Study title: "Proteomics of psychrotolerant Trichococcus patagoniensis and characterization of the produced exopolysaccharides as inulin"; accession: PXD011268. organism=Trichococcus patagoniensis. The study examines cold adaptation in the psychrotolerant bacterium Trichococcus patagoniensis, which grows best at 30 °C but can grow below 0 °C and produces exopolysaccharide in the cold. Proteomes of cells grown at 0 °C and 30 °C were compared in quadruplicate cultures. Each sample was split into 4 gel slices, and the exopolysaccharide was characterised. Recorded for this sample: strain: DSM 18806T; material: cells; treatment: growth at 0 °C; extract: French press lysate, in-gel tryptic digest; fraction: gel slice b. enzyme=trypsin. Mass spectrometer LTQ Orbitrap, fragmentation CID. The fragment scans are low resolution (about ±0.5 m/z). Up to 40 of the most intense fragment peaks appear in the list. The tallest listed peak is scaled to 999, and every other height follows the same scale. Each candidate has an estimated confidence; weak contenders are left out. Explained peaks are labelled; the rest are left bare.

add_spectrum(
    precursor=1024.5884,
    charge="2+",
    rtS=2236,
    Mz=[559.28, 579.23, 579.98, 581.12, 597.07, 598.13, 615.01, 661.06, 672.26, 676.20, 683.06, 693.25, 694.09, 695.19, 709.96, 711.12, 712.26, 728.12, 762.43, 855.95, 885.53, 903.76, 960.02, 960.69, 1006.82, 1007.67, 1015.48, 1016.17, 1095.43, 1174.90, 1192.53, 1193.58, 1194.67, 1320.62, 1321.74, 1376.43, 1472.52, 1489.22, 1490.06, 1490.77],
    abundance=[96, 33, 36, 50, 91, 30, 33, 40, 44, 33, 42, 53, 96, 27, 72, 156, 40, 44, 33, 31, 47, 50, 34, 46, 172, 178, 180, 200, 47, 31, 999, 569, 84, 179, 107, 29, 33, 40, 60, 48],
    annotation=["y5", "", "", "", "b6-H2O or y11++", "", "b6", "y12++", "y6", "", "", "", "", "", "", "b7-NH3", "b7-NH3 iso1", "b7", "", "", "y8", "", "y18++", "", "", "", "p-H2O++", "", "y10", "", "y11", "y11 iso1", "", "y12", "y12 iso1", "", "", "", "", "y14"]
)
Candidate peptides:
1) ELNNSGIKPPINVLPSLSR (almost certain)
Calculated mass: 2047.1426 Da
Intensity explained: 65%
Backbone bonds with an ion: 9 of 18
Source protein: V-type ATP synthase beta chain (atpB, A0A2T5IRH0)
Residues: 332-350
Species: Trichococcus patagoniensis
Precursor neutral mass: 2047.162 Da
Order not fixed by the main ion series: L2-S5, P10-I11, N12-V13, P15-R19